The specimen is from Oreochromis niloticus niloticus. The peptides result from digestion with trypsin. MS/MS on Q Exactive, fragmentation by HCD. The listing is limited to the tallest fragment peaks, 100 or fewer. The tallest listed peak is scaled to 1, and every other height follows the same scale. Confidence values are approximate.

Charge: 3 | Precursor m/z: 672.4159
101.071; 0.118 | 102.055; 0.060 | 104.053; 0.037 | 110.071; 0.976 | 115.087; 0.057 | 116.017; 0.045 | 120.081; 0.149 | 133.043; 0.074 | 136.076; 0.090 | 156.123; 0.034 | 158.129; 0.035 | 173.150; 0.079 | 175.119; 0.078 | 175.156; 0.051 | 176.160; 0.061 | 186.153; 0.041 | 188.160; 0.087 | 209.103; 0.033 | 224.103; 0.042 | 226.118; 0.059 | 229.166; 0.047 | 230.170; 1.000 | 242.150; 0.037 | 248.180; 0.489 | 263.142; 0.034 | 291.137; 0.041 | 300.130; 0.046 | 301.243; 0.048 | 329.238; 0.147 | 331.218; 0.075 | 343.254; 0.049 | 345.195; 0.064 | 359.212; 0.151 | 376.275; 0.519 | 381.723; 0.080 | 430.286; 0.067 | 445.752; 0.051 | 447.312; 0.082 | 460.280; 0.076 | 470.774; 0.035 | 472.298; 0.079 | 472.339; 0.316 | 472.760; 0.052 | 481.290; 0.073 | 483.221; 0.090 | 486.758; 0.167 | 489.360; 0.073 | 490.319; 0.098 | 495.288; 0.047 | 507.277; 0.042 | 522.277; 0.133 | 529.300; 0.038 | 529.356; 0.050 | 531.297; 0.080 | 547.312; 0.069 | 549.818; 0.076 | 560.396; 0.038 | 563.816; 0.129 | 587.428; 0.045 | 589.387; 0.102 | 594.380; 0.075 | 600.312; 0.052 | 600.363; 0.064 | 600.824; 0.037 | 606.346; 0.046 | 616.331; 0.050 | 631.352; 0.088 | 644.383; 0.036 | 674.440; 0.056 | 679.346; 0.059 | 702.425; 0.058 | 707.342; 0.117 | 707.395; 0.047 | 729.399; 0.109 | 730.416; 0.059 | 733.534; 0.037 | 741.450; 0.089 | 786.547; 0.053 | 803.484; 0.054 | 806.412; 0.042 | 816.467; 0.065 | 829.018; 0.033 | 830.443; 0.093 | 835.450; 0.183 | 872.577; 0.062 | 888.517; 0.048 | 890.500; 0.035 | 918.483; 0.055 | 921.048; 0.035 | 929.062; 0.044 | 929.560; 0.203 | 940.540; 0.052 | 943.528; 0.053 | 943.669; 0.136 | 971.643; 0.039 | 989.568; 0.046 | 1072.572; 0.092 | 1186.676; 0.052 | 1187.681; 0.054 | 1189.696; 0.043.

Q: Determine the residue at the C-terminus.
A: Lysine, i.e. K.

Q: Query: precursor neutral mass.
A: The neutral mass is 2014.226 Da, from (m/z − 1.00728) × 3.

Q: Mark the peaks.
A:
| m/z | ion |
|---|---|
| 376.275 | y1+ +K(+229.16) |
| 733.534 | y2+ +K(+229.16) |
| 943.669 | y4+ +PL |
| 472.339 | y4++ |
| 829.018 | y10++ |
| 359.212 | b1+ +(+229.16)-E |
| 472.298 | b2+ +L |
| 729.399 | b4+ +QE |
| 830.443 | b5+ +T |
| 943.528 | b6+ +L |
| 1072.572 | b7+ +E |
| 331.218 | a1+ |
| 101.071 | Imm-Q |
| 102.055 | Imm-E |
| 230.170 | intact tag |

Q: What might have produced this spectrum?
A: (+229.16)-ELQETLEPLK(+229.16)K(+229.16) (confidence 0.99)

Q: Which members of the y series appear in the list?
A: y1, y2, y4 and y10.

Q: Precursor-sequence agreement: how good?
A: From the calculated m/z, 672.4167, an error of -1.2 ppm follows.

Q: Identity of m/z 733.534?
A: It is y2+ at m/z 733.534: the last 2 residues (KK), charge 1+.